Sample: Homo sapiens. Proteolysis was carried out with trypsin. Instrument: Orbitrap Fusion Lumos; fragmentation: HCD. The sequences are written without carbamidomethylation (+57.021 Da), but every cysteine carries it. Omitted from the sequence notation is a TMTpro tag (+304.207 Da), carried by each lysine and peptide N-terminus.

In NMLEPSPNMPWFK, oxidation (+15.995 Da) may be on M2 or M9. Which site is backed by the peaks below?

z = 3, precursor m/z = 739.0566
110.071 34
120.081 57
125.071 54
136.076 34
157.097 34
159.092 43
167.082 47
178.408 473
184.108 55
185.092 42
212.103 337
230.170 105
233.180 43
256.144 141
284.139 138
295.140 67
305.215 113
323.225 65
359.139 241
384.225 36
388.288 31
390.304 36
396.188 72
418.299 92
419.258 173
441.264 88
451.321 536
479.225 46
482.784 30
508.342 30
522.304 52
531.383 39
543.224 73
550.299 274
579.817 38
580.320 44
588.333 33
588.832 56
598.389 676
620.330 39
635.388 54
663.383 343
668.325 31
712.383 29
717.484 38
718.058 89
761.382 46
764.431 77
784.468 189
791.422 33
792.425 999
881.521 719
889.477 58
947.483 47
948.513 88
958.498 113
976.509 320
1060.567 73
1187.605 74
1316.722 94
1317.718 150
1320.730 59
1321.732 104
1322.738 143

Placement on M9 fits b3 at 663.383, b4 at 792.425 and b6 at 976.509; placement on M2 does not. Site = M9; peptide = NMLEPSPNM(ox)PWFK.

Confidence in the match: 99%
Peak labels:
- y1, 451.321
- y2, 598.389
- y3, 784.468
- y4, 881.521
- y4++, 441.264
- y7++, 620.330
- b1, 419.258
- b2, 550.299
- b3, 663.383
- b4, 792.425
- b5, 889.477
- b6, 976.509
- b8, 1187.605
- y3-NH3++, 384.225
- y7-CH4SO++, 588.333
- b6-H2O, 958.498
- a2, 522.304
- a3, 635.388
- a4, 764.431
- a6, 948.513
- int. PS-CO, 157.097
- int. PS-H2O, 167.082
- int. PN-CO, 184.108
- int. PS, 185.092
- int. PN, 212.103
- int. PW-CO, 256.144
- int. PW, 284.139
- int. PNM(ox), 359.139
- int. PSPN, 396.188
- int. PSPNM(ox), 543.224
- imm. F, 120.081
- imm. W, 159.092
- cleaved tag, 305.215